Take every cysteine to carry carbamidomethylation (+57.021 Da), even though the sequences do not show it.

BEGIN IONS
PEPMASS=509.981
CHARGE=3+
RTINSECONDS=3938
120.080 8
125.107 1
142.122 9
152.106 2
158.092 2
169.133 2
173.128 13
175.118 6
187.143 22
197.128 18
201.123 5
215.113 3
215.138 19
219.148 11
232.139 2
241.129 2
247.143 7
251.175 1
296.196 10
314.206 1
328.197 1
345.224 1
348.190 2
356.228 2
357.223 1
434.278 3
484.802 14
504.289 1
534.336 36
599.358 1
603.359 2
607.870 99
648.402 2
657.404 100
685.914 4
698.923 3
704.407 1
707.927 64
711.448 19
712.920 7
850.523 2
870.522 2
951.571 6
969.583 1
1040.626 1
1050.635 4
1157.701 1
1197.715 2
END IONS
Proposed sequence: ITVFVTRPGLVIGR
Estimated probability: 0.99
Matched intensity: 93% | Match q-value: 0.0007 | Source protein: Small ribosomal subunit protein uS3 (rps3p, A0A060HGH8) | Location: 44-57 | Precursor neutral mass: 1526.921 Da | Order not shown by the fragments: P8-V11
Annotated peaks: 175.118 is y1, 232.139 is y2, 345.224 is y3, 711.448 is y7, 356.228 is y7(2+), 434.278 is y8(2+), 484.802 is y9(2+), 534.336 is y10(2+), 607.870 is y11(2+), 657.404 is y12(2+), 707.927 is y13(2+), 215.138 is b2, 314.206 is b3, 158.092 is y1-17, 215.113 is y2-17, 328.197 is y3-17, 850.523 is y8-17, 951.571 is y9-17, 1050.635 is y10-17, 1197.715 is y11-17, 599.358 is y11-17(2+), 648.402 is y12-18(2+), 698.923 is y13-18(2+), 197.128 is b2-18, 296.196 is b3-18, 187.143 is a2, 173.128 is int(TV-28), 201.123 is int(TV), 219.148 is int(VF-28), 247.143 is int(VF), 348.190 is int(TVF), 357.223 is int(VTR), 504.289 is int(FVTR), 120.080 is immonium F

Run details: Organism(s): Nitrososphaera viennensis EN76. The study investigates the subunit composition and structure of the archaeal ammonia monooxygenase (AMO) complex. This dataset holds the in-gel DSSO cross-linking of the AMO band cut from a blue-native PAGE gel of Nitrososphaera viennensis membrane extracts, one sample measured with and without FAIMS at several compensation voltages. Membranes from ultracentrifugation, DDM extraction, BN-PAGE; AMO band cut and cross-linked in-gel with DSSO, trypsin digestion; nano-LC (UltiMate 3000 RSLC) on Q Exactive HF-X, with or without FAIMS at CV -40/-55/-70 V. Experimental condition: strain: EN76; material: membrane protein complex (ammonia monooxygenase band); treatment: DSSO cross-linking; medium: freshwater medium with ammonium chloride and pyruvate, continuous culture; extract: DDM membrane extract, BN-PAGE band 7. Proteins were digested with trypsin. Which fragmentation method? HCD.